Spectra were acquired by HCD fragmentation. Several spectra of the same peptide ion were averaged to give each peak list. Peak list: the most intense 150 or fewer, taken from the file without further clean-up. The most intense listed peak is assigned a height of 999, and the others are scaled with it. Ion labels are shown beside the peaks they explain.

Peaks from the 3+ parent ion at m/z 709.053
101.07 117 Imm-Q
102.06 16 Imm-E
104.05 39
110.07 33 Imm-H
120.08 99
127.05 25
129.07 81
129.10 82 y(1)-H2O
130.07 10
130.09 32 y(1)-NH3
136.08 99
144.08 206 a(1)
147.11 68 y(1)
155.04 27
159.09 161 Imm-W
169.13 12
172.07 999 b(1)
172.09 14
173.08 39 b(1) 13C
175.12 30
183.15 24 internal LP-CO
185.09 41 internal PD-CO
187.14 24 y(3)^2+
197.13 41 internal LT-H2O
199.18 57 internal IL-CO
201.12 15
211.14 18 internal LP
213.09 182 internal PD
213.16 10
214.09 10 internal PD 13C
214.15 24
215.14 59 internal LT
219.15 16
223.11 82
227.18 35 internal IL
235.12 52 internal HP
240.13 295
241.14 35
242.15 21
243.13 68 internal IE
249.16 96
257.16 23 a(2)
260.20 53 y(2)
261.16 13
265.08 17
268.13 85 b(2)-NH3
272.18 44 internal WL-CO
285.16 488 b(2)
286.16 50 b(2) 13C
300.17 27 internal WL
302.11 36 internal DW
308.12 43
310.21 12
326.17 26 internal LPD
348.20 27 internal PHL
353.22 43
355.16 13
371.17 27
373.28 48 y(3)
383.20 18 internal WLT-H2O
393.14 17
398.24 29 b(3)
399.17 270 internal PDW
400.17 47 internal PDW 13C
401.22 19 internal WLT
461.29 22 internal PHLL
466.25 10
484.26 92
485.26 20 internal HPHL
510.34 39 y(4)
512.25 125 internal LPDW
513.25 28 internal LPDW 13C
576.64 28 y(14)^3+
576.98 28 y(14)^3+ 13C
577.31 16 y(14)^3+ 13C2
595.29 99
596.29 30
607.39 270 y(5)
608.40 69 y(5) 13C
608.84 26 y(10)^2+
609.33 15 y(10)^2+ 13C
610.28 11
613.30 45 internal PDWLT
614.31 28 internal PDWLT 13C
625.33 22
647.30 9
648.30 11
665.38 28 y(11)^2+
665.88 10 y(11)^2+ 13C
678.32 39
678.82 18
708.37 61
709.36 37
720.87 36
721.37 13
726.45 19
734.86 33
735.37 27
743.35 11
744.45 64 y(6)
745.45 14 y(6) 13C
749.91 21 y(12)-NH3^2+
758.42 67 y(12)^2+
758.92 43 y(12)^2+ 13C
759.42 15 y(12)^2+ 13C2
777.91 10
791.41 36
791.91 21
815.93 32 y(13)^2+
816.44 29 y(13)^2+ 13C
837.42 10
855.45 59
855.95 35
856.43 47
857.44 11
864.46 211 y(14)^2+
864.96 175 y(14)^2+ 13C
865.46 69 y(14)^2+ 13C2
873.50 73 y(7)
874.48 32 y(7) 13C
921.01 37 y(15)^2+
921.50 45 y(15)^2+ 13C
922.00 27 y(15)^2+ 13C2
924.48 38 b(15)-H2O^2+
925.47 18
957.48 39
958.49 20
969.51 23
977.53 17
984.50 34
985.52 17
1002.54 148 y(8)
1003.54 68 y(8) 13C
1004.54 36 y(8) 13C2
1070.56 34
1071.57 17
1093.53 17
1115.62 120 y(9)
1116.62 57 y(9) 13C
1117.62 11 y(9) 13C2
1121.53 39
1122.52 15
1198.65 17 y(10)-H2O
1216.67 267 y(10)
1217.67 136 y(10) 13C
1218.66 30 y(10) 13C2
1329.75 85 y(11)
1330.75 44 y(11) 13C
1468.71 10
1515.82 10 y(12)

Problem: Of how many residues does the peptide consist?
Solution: 17 residues in total.

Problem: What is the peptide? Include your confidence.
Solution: (carb)-QILPDWLTIEEHPHLLK
Probability: 99%
Close rivals: n/a